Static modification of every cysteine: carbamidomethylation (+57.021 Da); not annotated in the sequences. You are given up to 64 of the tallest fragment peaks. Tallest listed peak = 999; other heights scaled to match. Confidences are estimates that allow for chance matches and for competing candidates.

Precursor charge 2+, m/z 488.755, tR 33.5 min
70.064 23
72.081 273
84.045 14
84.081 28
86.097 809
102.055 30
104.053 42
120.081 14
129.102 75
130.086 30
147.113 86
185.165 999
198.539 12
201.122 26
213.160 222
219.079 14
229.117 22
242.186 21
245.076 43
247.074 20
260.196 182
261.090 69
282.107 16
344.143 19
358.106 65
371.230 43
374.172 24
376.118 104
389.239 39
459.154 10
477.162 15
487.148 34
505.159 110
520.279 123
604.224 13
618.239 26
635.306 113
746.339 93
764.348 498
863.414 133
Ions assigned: y1 +K = 147.113 | y2 +L = 260.196 | y3 +E = 389.239 | y4 +M = 520.279 | y5 +D = 635.306 | y6 +E = 764.348 | y7 +V = 863.414 | b2 +LV = 213.160 | y1-H2O = 129.102 | y1-NH3 = 130.086 | y2-H2O = 242.186 | y3-H2O = 371.230 | y6-H2O = 746.339 | a2 = 185.165 | int. VE-CO = 201.122 | int. DM-CO = 219.079 | int. VE = 229.117 | int. ED = 245.076 | int. DM = 247.074 | int. ME = 261.090 | int. VED = 344.143 | int. EDM-H2O = 358.106 | int. MEL = 374.172 | int. EDM = 376.118 | int. EDME = 505.159 | imm V = 72.081 | imm E-H2O = 84.045 | imm K-NH3 = 84.081 | imm L/I = 86.097 | imm E = 102.055 | imm M = 104.053
Candidate: LVEDMELK, 99%
Modifications: none
Molecular formula: C42H73N9O15S
Monoisotopic mass: 975.4947 Da
Explained intensity: 96%
Bonds covered: 7 of 7
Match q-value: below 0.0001
Source protein: F-actin-capping protein subunit beta (SMACR_05175, A0A8S8ZTX3)
Location: 235-242
Observed mass: 975.495 Da
Stretches of unproven order: none

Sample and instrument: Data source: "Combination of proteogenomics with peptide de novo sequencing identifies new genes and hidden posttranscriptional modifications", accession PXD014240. The specimen is from Sordaria macrospora. Recorded for this sample: strain: R19027 (wild type); genotype: wild type; genome: PRJNA391581; material: mycelium; time: 7 days; medium: BMM liquid medium; method: trypsin digestion, pH 8. Proteins were subjected to digestion with trypsin.